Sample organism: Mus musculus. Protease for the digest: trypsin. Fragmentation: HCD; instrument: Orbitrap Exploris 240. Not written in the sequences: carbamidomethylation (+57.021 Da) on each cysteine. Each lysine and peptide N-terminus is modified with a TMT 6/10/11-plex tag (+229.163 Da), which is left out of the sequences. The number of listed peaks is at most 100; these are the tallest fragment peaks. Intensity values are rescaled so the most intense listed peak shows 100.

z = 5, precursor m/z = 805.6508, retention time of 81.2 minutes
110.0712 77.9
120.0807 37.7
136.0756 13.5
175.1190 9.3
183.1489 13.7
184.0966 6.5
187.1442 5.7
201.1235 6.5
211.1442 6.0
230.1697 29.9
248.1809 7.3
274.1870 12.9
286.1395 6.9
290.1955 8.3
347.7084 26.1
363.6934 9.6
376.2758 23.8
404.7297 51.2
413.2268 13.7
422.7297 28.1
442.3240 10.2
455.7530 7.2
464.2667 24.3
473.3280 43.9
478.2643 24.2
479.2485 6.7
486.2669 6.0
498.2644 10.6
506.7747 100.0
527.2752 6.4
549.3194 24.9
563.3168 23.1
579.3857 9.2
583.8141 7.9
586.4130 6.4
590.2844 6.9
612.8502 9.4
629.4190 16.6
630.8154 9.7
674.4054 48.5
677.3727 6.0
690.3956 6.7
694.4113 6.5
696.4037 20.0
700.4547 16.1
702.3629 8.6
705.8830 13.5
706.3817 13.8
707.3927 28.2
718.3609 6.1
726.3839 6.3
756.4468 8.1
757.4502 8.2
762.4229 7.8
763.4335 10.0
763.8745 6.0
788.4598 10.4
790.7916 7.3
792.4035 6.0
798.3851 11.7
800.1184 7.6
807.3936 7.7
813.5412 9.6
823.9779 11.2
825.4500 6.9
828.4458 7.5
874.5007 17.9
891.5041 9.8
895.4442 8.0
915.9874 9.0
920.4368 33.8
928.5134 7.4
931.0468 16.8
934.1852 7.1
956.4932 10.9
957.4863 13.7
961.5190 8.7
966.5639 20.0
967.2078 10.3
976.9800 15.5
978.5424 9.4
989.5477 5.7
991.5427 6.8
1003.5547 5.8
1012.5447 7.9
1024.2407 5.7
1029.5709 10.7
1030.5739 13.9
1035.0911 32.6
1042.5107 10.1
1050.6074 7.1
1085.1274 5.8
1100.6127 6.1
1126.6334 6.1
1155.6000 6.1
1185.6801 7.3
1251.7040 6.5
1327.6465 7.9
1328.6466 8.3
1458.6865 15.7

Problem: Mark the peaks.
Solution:
376.2758: y1
674.4054: y5
989.5477: y8
788.4598: y11²⁺
823.9779: y12²⁺
874.5007: y13²⁺
931.0468: y14²⁺
966.5639: y15²⁺
1035.0911: y16²⁺
690.3956: y16³⁺
1185.6801: y19²⁺
790.7916: y19³⁺
934.1852: y23³⁺
967.2078: y24³⁺
442.3240: b2
579.3857: b3
290.1955: b3²⁺
694.4113: b4
347.7084: b4²⁺
404.7297: b5²⁺
478.2643: b6²⁺
1012.5447: b7
506.7747: b7²⁺
563.3168: b8²⁺
612.8502: b9²⁺
677.3727: b10²⁺
705.8830: b11²⁺
762.4229: b12²⁺
486.2669: y8-H2O²⁺
1126.6334: y18-NH3²⁺
498.2644: b7-NH3²⁺
201.1235: int TV
286.1395: int VEG
110.0712: immonium H
120.0807: immonium F
230.1697: whole tag
706.3817: b11²⁺ isotope

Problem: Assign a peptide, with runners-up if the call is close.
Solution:
- VIHDNFGIVEGLMTTVHAITATQKTVDGPSGK (prob. 0.99)

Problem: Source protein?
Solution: Glyceraldehyde-3-phosphate dehydrogenase (Gapdh, P16858), residues 161 to 192; it is shared, with other genes numbering 2.

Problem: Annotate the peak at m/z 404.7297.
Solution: Peak at m/z 404.7297, assigned b5²⁺: the first 5 residues (VIHDN), charge 2+.